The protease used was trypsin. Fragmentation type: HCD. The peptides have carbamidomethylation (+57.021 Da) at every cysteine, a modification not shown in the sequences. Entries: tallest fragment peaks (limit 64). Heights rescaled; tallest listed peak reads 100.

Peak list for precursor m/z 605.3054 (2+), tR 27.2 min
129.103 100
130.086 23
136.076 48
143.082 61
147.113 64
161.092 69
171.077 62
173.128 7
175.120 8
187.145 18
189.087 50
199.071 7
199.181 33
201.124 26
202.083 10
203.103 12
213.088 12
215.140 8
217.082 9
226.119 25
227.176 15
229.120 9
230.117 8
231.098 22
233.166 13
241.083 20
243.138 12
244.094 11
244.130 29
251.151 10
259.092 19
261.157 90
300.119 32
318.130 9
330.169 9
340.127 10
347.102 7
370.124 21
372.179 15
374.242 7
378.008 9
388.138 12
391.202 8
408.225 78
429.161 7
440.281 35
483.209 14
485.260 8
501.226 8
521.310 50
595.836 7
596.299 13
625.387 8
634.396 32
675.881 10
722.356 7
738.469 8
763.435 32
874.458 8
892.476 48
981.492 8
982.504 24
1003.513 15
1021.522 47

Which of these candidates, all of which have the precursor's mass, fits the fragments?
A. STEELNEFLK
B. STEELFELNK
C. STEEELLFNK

The answer is C.

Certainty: very strong, 99%
Peaks accounted for:
- 147.113: y1
- 261.157: y2
- 408.225: y3
- 521.310: y4
- 634.396: y5
- 763.435: y6
- 892.476: y7
- 1021.522: y8
- 189.087: b2
- 318.130: b3
- 129.103: y1-18
- 130.086: y1-17
- 244.130: y2-17
- 391.202: y3-17
- 1003.513: y8-18
- 171.077: b2-18
- 300.119: b3-18
- 429.161: b4-18
- 161.092: a2
- 596.299: p-18^2
- 199.181: int. LL-28
- 203.103: int. TE-28
- 213.088: int. TE-18
- 227.176: int. LL
- 231.098: int. TE
- 241.083: int. EE-18
- 259.092: int. EE
- 370.124: int. EEE-18
- 372.179: int. EEL
- 374.242: int. LLF
- 388.138: int. EEE
- 485.260: int. EELL